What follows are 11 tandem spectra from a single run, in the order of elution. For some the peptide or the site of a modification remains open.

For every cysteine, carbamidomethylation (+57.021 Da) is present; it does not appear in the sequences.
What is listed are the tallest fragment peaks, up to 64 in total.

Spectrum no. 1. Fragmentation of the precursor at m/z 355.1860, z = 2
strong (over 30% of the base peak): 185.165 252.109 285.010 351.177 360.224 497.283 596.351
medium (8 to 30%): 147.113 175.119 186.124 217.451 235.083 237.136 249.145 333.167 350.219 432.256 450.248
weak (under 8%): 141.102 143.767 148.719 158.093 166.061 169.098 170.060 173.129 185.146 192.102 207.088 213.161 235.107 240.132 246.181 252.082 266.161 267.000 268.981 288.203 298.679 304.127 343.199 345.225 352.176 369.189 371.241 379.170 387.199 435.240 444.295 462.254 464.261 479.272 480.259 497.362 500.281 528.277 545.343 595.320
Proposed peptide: GGYSGLR
Estimated confidence: good, 90%
Peak assignments: 175.12 y1; 432.26 y4; 158.09 y1-NH3; 595.32 y5; 288.20 y2; 345.23 y3

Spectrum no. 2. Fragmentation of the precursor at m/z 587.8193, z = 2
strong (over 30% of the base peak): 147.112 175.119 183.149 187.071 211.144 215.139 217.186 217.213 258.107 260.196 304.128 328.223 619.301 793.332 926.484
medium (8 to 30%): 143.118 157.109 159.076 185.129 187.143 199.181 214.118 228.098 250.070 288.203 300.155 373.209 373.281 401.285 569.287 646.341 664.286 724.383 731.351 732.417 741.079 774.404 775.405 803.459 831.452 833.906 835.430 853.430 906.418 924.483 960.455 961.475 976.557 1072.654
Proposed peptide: no confident match

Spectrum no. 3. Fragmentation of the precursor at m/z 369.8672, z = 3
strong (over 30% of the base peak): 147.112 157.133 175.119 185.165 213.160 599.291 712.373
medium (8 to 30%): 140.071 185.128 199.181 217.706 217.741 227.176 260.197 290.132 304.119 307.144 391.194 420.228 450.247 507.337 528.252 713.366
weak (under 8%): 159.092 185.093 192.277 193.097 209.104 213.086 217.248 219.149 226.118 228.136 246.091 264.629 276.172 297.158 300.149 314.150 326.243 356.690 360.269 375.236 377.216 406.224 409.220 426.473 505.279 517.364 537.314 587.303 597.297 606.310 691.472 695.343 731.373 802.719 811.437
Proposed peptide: FKTPEMNIK
Estimated confidence: fair, 70%
Peak assignments: 147.11 y1; 260.20 y2; 713.37 y6-H2O; 731.37 y6; 505.28 y4; 377.22 b3; 276.17 b2

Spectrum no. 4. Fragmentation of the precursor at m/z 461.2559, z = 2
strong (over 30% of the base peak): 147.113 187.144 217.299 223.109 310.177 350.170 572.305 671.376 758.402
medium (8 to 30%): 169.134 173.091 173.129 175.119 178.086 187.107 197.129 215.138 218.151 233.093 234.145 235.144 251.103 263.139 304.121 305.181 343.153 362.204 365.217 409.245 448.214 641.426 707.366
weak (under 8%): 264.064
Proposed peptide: TINVEFAK
Estimated confidence: tentative, 50%
Peak assignments: 187.14 a2; 147.11 y1; 707.37 y6; 218.15 y2; 197.13 b2-H2O; 365.22 y3; 215.14 b2

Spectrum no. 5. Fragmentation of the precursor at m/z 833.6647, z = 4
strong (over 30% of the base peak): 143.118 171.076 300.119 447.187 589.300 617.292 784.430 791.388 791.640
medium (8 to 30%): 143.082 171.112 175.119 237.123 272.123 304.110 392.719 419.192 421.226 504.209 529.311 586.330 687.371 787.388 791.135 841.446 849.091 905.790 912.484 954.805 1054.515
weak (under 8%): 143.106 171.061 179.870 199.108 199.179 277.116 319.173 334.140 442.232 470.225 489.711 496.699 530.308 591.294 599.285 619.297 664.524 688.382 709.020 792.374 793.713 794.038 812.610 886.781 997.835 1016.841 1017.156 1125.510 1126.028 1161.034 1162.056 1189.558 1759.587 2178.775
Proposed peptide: unassigned

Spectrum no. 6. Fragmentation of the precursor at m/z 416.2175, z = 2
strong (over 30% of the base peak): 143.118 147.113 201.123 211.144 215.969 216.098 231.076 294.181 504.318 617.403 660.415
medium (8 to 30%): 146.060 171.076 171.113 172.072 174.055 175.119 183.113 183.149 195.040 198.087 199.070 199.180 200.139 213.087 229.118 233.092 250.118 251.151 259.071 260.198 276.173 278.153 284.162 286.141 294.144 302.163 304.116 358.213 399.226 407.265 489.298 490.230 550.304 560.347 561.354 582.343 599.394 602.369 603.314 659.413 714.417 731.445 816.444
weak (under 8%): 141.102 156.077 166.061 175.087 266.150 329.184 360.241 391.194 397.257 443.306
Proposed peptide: DLLPDMK
Estimated confidence: speculative, 35%
Peak assignments: 201.12 a2; 147.11 y1; 229.12 b2; 490.23 y4; 278.15 y2; 603.31 y5; 302.16 y5 2+
Looks chimeric with: TNLPIFK (2+, m/z 416.75): 216.10 b2; 294.18 y2; 407.27 y3; 504.32 y4; 617.40 y5; 731.45 y6

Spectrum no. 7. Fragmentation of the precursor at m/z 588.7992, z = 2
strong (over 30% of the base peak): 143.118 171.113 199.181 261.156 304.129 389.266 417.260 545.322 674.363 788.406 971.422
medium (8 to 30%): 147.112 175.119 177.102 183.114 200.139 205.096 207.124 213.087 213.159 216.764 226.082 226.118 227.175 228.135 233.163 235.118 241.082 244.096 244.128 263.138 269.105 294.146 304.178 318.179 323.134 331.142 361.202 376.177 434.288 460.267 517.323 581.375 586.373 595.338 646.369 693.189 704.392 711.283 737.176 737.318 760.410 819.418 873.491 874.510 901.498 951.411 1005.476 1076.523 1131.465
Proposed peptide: none found

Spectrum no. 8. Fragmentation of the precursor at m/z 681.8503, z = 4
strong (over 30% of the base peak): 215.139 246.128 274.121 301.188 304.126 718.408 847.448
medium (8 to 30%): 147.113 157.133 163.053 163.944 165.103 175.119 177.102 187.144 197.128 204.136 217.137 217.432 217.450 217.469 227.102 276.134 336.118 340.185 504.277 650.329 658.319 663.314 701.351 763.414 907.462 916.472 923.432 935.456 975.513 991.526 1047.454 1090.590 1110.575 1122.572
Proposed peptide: none found

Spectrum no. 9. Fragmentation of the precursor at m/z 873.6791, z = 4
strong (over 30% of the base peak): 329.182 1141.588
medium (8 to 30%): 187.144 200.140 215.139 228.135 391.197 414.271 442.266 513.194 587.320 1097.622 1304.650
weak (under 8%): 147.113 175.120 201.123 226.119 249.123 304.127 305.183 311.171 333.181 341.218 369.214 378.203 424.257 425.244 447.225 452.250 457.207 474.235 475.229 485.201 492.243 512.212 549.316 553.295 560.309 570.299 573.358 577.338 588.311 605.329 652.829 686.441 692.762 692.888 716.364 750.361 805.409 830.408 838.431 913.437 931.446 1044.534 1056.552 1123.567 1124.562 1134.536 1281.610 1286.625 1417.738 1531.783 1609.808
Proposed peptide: unknown
Some peaks fit a peptide that may have been co-isolated: TINLYPLTNYTFGTK (2+, m/z 873.46): 147.11 y1; 215.14 b2; 305.18 y3; 329.18 b3; 442.27 b4; 452.25 y4; 553.30 y5; 605.33 b5; 716.36 y6; 830.41 y7; 931.45 y8; 1044.53 y9; 1141.59 y10; 1304.65 y11; 1417.74 y12; 1531.78 y13

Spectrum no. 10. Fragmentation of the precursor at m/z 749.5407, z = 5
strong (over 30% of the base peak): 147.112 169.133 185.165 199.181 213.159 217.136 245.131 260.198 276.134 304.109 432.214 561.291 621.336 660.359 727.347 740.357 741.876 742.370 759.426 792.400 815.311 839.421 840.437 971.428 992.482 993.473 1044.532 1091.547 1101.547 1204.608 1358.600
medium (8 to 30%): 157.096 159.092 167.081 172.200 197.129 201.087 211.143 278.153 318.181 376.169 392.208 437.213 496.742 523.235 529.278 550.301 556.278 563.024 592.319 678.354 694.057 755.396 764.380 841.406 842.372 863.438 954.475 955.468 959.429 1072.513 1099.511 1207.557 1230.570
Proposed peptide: unidentified

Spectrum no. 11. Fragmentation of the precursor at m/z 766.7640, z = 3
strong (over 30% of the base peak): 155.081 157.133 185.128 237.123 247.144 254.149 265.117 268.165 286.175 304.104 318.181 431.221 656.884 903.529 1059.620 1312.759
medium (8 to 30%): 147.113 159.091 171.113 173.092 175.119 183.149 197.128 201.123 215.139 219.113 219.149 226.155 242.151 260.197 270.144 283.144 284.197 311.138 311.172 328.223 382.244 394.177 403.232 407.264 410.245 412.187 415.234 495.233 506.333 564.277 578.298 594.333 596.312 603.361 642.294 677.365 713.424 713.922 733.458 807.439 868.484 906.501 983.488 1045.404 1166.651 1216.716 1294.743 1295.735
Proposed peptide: unidentified

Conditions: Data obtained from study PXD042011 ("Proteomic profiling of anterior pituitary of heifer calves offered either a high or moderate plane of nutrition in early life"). Sample species: Bos taurus. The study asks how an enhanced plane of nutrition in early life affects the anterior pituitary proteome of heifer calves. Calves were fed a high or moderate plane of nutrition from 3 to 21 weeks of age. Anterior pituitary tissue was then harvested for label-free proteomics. Frozen pituitary tissue was bead-homogenised and the protein extracted, then digested with the PreOmics iST kit. Label-free LC-MS/MS used an M-Class UPLC coupled to a Q Exactive HF-X in random order. Proteins were quantified with MaxQuant. Proteolytic enzyme: trypsin. Note that fragmentation was by HCD.